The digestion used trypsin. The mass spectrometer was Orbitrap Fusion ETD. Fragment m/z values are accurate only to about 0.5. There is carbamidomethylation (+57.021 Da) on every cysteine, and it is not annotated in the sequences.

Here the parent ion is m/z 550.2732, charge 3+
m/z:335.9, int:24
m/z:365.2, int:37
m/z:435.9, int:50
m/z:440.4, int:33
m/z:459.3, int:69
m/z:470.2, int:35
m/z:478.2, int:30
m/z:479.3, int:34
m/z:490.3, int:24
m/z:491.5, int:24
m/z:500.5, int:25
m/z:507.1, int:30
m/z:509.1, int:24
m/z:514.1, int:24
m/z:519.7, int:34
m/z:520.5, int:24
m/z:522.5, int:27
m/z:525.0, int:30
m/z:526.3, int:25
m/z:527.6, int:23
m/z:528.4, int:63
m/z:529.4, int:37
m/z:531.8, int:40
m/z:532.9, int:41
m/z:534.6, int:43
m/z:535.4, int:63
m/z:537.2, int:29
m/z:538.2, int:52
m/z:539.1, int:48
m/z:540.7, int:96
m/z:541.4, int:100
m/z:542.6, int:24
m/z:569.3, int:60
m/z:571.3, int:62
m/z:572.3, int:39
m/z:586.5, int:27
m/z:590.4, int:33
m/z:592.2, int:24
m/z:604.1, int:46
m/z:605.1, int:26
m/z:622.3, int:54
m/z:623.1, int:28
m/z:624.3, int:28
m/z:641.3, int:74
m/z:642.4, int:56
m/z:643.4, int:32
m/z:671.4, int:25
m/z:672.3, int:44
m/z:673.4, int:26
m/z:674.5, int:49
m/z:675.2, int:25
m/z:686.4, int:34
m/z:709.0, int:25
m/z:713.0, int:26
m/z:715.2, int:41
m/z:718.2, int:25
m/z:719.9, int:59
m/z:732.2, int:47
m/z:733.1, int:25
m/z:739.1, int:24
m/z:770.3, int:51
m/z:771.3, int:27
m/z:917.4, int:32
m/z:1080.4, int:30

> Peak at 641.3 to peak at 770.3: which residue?
Measured gap 129.0 versus residue mass 129.0: a match to glutamate (E).

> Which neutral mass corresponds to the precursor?
1647.798 Da. Working: subtract the proton mass 1.00728 from the m/z, then multiply by 3.

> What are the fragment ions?
365.2: y3+, 440.4: b8++, 459.3: y7++, 470.2: b5+, 478.2: y4+, 540.7: y8++, 569.3: b6+, 586.5: b10++, 590.4: y9++, 641.3: y5+, 732.2: y12++ or b7+, 770.3: y6+, 771.3: y6+ isotope, 917.4: y7+, 1080.4: y8+

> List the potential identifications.
ANGNLVYFEYIMSK [99%]

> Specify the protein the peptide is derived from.
Prolyl 4-hydroxylase subunit alpha-1 (P4ha1, Q60715), residues 241 to 254.

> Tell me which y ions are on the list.
y3, y4, y5, y6, y7, y8 and y9.

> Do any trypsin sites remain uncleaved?
No.